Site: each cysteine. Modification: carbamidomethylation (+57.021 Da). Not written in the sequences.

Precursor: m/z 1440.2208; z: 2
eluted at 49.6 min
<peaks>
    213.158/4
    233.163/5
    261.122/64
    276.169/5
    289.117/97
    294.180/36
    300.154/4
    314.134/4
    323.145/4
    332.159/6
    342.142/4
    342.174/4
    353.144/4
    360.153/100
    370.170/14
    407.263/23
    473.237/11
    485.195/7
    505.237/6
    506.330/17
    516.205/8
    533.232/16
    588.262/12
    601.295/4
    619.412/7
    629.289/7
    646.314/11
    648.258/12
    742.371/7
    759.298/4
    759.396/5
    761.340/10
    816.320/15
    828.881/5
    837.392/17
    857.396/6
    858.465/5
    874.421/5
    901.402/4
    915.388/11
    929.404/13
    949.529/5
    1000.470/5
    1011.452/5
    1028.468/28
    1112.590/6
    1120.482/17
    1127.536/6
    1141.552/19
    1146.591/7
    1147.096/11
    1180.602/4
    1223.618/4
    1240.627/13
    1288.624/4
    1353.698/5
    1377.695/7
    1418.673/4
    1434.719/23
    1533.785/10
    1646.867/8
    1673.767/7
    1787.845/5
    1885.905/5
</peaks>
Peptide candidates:
1. (+26)-DFAIDPTGNYLLVGHQYTNDIVIFK (85%)
PTMs: an acetaldehyde adduct on the N-terminus | Calculated monoisotopic mass: 2878.4541 Da | Precursor mass error: -9.4 ppm | Intensity explained: 66% | Bonds covered: 15 of 24 | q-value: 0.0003 | Observed mass: 2878.427 Da | Stretches of unproven order: D1-F2, P6-Y10, H15-Q16, T18-D20, F24-K25
Ions assigned:
b3: 360.153
b2: 289.117
a2: 261.122
y2: 294.180
y12: 1434.719
y3: 407.263
b10: 1120.482
y4: 506.330
int PTGNY: 533.232
int PTGN: 370.170
b5: 588.262
b4: 473.237
int PTGNYL: 646.314
y20^2 isotope: 1147.096
y13: 1533.785
y14: 1646.867
y5: 619.412
y20^2: 1146.591
y11: 1377.695
y9: 1112.590
a3: 332.159
y2-H2O: 276.169
y8: 949.529
y10-NH3: 1223.618
int GHQ: 323.145
int LV: 213.158
b3-H2O: 342.142
int DPT: 314.134
int AID: 300.154

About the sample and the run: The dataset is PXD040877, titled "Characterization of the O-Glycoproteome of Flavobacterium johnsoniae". The material is from Flavobacterium johnsoniae UW101. Sample conditions: strain: UW101; material: soluble fraction; extract: SDS-PAGE gel bands, trypsin digest. The peptides result from digestion with trypsin. Which instrument? Orbitrap Fusion Lumos.